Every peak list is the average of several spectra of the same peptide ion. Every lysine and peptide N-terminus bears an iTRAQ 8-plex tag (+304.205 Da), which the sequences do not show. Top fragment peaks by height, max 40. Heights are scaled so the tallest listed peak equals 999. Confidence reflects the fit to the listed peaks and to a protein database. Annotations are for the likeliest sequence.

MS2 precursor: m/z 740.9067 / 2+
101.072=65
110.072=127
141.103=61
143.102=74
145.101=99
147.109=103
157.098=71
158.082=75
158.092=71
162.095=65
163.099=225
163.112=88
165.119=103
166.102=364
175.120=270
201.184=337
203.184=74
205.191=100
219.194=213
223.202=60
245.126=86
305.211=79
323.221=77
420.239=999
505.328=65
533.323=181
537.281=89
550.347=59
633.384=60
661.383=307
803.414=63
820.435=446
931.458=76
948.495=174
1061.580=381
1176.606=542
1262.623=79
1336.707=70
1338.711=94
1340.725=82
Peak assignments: 175.12 is y1, 537.28 is y5, 820.44 is y8, 948.50 is y9, 1061.58 is y10, 420.24 is b1, 533.32 is b2, 661.38 is b3, 158.09 is y1-17, 245.13 is y2-17, 803.41 is y8-17, 505.33 is a2, 633.38 is a3, 157.10 is int VG, 101.07 is imm. Q, 305.21 is intact tag
Best candidate: DIQPSVGFASR, probability 0.99
Modifications: only the fixed ones
Molecular formula: C58[13C]7H105N18[15N]O20
Monoisotopic mass: 1479.7988 Da
Protein match: Alpha-2-macroglobulin (yfhM, P76578)
Residues: 163-173
Protein's organism: Escherichia coli
Residues whose order the peaks leave open: P4-V6, G7-S10

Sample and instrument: Taxon: Escherichia coli. Peptide fragmentation: HCD.